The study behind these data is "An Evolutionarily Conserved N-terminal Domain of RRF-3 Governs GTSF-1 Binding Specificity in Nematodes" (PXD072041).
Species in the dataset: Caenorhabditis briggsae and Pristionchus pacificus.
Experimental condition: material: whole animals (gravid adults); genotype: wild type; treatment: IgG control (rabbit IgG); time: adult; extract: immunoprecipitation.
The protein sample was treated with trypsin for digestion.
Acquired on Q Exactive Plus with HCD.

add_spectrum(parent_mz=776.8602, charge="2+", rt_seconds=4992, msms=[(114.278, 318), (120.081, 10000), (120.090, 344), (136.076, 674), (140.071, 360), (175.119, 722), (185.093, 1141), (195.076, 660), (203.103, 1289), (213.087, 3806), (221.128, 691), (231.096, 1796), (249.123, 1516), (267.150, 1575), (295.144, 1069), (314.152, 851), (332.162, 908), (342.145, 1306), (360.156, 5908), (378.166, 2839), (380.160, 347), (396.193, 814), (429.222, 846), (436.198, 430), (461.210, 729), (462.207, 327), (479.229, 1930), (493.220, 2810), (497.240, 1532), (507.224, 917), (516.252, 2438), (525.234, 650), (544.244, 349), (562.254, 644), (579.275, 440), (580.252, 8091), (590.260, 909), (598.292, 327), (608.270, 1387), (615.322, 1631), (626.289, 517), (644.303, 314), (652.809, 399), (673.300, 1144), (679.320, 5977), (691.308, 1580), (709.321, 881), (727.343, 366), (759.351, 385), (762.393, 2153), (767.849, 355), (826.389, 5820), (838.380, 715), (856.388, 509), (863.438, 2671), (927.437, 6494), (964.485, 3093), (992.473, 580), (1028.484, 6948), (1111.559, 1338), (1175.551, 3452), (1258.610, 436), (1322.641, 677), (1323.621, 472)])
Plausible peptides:
* ETFFTTFVSGNM[Oxidation]R [99%]
Calculated monoisotopic mass: 1551.7028 Da | Mass error: +2.0 ppm | Explained intensity: 84% | Bond coverage: 10 of 12 | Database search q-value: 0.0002 | Precursor neutral mass: 1551.706 Da | Order taken from the database: E1-T2, N11-M12
Annotated peaks:
120.081 → imm(F)
175.119 → y1
203.103 → a2
213.087 → b2-H2O
221.128 → internal TF-CO
231.096 → b2
249.123 → internal TF
267.150 → internal FF-CO
295.144 → internal FF
360.156 → b3-H2O
378.166 → b3
396.193 → internal TFF
429.222 → y4-CH4SO
436.198 → y3
493.220 → y4
497.240 → a4
507.224 → b4-H2O
516.252 → y5-CH4SO
525.234 → b4
579.275 → y10-H2O++
580.252 → y5
598.292 → a5
608.270 → b5-H2O
615.322 → y6-CH4SO
626.289 → b5
652.809 → y11-H2O++
679.320 → y6
709.321 → b6-H2O
762.393 → y7-CH4SO
767.849 → precursor-H2O++
826.389 → y7
856.388 → b7-H2O
863.438 → y8-CH4SO
927.437 → y8
964.485 → y9-CH4SO
1028.484 → y9
1111.559 → y10-CH4SO
1175.551 → y10